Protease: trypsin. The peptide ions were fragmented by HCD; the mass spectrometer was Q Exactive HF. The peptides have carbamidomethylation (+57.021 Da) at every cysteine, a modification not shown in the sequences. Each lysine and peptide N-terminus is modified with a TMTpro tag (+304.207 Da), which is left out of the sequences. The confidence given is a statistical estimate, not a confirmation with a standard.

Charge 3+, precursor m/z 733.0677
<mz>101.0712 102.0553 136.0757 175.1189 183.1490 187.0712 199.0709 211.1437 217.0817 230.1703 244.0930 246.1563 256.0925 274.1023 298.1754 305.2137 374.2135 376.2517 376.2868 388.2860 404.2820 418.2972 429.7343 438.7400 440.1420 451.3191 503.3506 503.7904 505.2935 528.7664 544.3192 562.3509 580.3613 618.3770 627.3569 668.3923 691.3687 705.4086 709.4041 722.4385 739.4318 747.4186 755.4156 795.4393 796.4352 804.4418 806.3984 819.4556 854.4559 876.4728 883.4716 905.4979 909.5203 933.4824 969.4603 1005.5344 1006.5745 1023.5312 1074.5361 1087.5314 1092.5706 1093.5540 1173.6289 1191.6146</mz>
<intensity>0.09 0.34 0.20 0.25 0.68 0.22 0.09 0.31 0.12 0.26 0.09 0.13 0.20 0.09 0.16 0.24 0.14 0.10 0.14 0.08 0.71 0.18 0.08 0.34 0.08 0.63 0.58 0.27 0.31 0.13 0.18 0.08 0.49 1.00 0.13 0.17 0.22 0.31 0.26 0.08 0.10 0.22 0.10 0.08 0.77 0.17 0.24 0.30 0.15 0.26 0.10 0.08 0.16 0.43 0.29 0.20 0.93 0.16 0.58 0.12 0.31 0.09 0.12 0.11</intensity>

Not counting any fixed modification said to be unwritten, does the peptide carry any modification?
No, none.

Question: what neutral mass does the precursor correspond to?
Multiplying (m/z − 1.00728) by 3 gives a neutral mass of 2196.181 Da.

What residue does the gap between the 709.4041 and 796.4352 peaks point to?
Taking the difference yields 87.0311, in agreement with serine (S), residue mass 87.0320.

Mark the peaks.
[(451.3191, "y1 +K"), (580.3613, "y2 +E"), (709.4041, "y3 +E"), (796.4352, "y4 +S"), (909.5203, "y5 +L"), (1006.5745, "y6 +P"), (503.7904, "y6²⁺"), (404.2820, "b1 +V"), (503.3506, "b2 +V"), (618.3770, "b3 +D"), (705.4086, "b4 +S"), (819.4556, "b5 +N"), (876.4728, "b6 +G"), (1191.6146, "b9 +ESV"), (562.3509, "y2-H2O"), (544.3192, "y7-H2O²⁺"), (1074.5361, "b8-H2O"), (376.2868, "a1"), (183.1490, "internal-PL-CO"), (187.0712, "internal-GE"), (199.0709, "internal-ES-H2O"), (211.1437, "internal-PL"), (217.0817, "internal-ES"), (256.0925, "internal-GES-H2O"), (274.1023, "internal-GES"), (298.1754, "internal-PLS"), (102.0553, "imm. E"), (305.2137, "cleaved tag")]

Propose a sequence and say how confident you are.
VVDSNGESVPLSEEK, secure, 99%
Probably mixed in: AEIEGEIGM[+15.9949]QQM[+15.9949]GLQAR (3+, m/z 733.04): y1 175.1189, y2 246.1563, y3 374.2135, b2 505.2935, b4 747.4186, b5 804.4418, b6 933.4824